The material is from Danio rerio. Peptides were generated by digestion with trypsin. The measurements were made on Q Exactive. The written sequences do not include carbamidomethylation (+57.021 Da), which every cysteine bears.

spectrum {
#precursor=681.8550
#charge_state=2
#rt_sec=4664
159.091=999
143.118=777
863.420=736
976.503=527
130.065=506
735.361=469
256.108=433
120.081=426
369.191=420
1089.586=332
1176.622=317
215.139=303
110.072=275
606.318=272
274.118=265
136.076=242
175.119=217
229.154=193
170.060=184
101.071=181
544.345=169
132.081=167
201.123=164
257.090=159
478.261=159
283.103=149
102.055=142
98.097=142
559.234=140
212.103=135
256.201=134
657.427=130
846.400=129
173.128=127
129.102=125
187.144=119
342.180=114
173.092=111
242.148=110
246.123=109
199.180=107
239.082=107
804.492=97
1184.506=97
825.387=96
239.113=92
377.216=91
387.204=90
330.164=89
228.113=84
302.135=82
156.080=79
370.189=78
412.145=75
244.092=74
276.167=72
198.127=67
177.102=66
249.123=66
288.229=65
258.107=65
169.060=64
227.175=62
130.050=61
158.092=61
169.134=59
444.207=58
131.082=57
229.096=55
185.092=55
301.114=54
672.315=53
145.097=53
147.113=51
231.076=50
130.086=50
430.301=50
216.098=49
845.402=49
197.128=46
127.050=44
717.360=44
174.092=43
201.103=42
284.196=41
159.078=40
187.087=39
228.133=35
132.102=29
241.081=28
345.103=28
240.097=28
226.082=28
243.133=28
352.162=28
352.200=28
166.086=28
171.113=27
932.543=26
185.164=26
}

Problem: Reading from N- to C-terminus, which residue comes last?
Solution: Arginine (R)

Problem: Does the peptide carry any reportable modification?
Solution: No, none.

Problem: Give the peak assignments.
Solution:
mz,ion
101.07,Imm-Q
102.06,Imm-E
158.09,y1-NH3
159.09,Imm-W
173.13,internal-SL-CO
175.12,y1
199.18,internal-LL-CO
201.12,internal-SL
227.18,internal-LL
240.10,internal-QE-H2O
242.15,internal-LQ
246.12,a2
256.11,b2-H2O
258.11,internal-QE
274.12,b2
276.17,y2
369.19,b3-H2O
377.22,y3
387.20,b3
478.26,y4
606.32,y5
717.36,y6-H2O
735.36,y6
845.40,y7-H2O
846.40,y7-NH3
863.42,y7
976.50,y8
1089.59,y9
1176.62,y10

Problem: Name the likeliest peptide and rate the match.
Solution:
* WSLLQEQTTTR, probability 0.99

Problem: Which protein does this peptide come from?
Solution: Keratin 5 (krt5, F1QV31), residues 189 to 199 (other genes whose proteins hold it: 1).

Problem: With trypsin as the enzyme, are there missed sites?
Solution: Missed sites: 0.